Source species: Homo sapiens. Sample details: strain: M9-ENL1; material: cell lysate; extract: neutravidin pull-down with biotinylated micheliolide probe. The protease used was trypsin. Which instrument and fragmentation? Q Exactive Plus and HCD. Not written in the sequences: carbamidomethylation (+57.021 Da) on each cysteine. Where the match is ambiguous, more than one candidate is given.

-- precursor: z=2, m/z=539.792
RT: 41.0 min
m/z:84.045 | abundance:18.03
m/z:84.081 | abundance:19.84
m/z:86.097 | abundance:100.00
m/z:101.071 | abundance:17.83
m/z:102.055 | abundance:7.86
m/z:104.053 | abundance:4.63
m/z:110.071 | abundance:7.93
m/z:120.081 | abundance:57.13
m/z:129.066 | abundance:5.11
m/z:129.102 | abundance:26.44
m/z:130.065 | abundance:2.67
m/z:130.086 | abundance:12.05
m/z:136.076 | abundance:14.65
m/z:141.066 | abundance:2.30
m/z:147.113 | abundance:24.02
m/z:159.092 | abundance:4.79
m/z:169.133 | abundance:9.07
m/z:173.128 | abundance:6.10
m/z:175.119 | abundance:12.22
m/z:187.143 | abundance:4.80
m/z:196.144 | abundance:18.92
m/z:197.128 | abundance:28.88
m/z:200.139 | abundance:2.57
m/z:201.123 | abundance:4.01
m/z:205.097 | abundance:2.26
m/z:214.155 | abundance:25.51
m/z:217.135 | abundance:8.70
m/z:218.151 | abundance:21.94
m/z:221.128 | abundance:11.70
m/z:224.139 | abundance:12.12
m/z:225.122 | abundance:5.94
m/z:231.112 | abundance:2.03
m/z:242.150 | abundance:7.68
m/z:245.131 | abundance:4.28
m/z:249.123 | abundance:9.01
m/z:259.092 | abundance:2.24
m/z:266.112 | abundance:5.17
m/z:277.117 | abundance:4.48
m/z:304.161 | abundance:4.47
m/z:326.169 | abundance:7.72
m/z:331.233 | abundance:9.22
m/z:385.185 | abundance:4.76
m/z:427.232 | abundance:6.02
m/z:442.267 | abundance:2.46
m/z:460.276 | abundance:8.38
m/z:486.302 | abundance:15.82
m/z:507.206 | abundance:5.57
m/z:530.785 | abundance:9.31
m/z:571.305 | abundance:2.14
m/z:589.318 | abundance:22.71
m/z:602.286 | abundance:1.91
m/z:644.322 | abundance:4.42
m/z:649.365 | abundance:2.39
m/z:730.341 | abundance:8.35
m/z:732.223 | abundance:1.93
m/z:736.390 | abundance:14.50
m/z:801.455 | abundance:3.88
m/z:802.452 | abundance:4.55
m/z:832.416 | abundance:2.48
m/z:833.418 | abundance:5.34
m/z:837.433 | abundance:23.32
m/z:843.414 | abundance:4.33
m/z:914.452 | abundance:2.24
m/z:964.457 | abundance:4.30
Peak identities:
84.045: imm(E-H2O)
84.081: imm(K-NH3)
86.097: imm(L/I)
101.071: a1
102.055: imm(E)
120.081: imm(F)
129.102: y1-H2O
130.086: y1-NH3
147.113: y1
200.139: y2-H2O
201.123: y2-NH3
214.155: a2
218.151: y2
221.128: int. TF-CO
224.139: b2-H2O
225.122: b2-NH3
231.112: int. TF-H2O
242.150: b2
249.123: int. TF
259.092: int. EE
277.117: int. FE
326.169: b3-NH3
331.233: y3
442.267: y4-H2O
460.276: y4
507.206: int. TFEE
530.785: precursor-H2O++
571.305: y5-H2O
589.318: y5
602.286: b5-NH3
730.341: b6-H2O
736.390: y6
837.433: y7
Candidates: {"QLTFEEIAK": "99%"}
Modifications: none
Share of listed intensity explained: 71%
Backbone bonds with an ion: 7 of 8
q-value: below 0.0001
Protein match: 26S proteasome non-ATPase regulatory subunit 13 (PSMD13, Q9UNM6)
Protein's organism: Homo sapiens
Precursor neutral mass: 1077.569 Da